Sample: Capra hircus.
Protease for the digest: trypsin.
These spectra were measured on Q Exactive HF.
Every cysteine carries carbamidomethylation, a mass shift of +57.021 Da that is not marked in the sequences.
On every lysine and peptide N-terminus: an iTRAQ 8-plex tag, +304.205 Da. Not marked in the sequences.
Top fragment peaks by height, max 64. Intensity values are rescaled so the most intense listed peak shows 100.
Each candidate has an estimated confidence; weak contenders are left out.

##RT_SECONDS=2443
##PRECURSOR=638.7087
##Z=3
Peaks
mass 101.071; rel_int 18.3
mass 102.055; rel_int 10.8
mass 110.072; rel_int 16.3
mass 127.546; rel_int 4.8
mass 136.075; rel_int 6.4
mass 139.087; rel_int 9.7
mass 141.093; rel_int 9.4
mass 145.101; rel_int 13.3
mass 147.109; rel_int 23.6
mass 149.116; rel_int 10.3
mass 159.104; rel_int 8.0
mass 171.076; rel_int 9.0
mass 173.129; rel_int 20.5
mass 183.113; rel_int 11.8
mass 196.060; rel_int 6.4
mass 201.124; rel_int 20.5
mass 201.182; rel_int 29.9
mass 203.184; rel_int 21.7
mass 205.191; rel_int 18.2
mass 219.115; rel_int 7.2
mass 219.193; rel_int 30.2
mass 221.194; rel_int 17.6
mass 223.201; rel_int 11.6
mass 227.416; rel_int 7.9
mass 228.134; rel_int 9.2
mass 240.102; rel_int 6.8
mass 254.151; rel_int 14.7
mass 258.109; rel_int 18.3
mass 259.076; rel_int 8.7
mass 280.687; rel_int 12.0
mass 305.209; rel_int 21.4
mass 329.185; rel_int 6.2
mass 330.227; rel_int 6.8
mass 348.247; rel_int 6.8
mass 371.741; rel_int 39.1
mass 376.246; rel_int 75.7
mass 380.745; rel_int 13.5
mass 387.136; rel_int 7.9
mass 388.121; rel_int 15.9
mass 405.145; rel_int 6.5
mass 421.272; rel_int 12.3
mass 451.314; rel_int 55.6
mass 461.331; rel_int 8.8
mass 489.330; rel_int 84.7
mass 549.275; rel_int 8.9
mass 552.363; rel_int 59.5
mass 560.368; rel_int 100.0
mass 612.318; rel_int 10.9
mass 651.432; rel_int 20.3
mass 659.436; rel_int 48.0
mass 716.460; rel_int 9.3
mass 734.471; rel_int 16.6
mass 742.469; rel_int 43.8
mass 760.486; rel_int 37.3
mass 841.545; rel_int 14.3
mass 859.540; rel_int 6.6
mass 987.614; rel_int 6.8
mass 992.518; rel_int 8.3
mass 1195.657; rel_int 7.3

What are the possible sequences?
{"AIAVTVQEM(+15.99)VTK": "confident, 99%"}

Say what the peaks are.
101.07 imm Q, 102.06 imm E, 173.13 internal VT-28, 183.11 internal VT-18, 201.12 internal VT, 228.13 internal VQ, 258.11 internal QE, 305.21 cleaved tag, 348.25 a1, 376.25 b1, 405.15 internal QEM(+15.99), 451.31 y1, 461.33 a2, 489.33 b2, 552.36 y2, 560.37 b3, 651.43 y3, 659.44 b4, 734.47 y4-64, 742.47 b5-18, 760.49 b5, 841.55 b6-18, 859.54 b6, 987.61 b7

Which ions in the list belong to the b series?
b1, b2, b3, b4, b5, b6 and b7.

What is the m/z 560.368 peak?
Assignment for m/z 560.368: b3, i.e. the first 3 residues (AIA), charge 1+.

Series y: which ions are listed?
y1, y2 and y3.